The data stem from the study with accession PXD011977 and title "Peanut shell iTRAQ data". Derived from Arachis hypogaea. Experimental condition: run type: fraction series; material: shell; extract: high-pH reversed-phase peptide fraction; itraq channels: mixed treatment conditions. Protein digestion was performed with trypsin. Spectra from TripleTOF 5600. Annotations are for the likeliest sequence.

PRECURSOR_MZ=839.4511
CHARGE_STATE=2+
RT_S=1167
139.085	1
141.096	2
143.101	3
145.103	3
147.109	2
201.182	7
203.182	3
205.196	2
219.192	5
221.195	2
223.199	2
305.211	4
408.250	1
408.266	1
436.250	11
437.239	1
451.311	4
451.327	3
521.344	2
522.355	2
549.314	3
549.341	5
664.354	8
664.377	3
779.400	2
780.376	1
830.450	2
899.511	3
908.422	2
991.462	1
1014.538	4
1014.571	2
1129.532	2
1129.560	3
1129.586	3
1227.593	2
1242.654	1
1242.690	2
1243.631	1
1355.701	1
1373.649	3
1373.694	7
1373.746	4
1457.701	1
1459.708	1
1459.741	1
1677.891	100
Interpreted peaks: 451.311 y1 | 522.355 y2 | 899.511 y5 | 1014.538 y6 | 1129.560 y7 | 1242.654 y8 | 436.250 b1 | 549.341 b2 | 664.354 b3 | 779.400 b4 | 908.422 b5 | 1227.593 b8 | 991.462 b6-H2O | 521.344 a2 | 830.450 precursor-H2O²⁺ | 1677.891 precursor | 305.211 intact tag
Sequence: [iTRAQ8plex]-MLN[Deamidated]DETFAK[iTRAQ8plex]
Assignment confidence: 0.99
Formula: C60[13C]14H120N16[15N]2O23S | Theoretical neutral mass: 1676.8905 Da | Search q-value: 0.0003 | Precursor neutral mass: 1676.888 Da | Stretches of unproven order: T6-F7